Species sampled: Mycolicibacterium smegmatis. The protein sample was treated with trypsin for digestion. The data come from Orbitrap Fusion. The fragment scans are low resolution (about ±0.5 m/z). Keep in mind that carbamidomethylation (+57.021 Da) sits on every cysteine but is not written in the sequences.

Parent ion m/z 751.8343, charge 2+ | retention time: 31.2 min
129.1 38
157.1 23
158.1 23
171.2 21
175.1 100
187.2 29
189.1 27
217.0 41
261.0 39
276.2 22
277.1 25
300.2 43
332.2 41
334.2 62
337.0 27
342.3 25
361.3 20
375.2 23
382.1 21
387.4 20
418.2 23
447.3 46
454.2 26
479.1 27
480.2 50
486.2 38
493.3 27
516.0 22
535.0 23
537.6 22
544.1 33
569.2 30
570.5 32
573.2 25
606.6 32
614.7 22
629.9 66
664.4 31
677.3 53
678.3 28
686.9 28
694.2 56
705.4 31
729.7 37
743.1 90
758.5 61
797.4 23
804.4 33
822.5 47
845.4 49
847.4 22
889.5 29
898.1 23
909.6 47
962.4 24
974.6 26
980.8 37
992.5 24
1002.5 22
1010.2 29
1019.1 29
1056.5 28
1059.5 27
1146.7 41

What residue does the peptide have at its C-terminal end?
Lysine, i.e. K.

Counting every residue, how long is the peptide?
16 residues long.

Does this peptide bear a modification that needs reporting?
Yes, namely oxidation on M4 and oxidation on M12.

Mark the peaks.
332.2 y4; 822.5 y10; 909.6 y11 +S; 1056.5 y12 +F; 171.2 b2 +LG; 300.2 b3 +E; 447.3 b4 +M[Oxidation]; 129.1 y1-18; 187.2 y2-17; 743.1 p-18^2

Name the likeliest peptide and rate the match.
LGEM[Oxidation]FSGAGSAM[Oxidation]AGGK
Conf.: 99%

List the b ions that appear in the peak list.
b2, b3 and b4.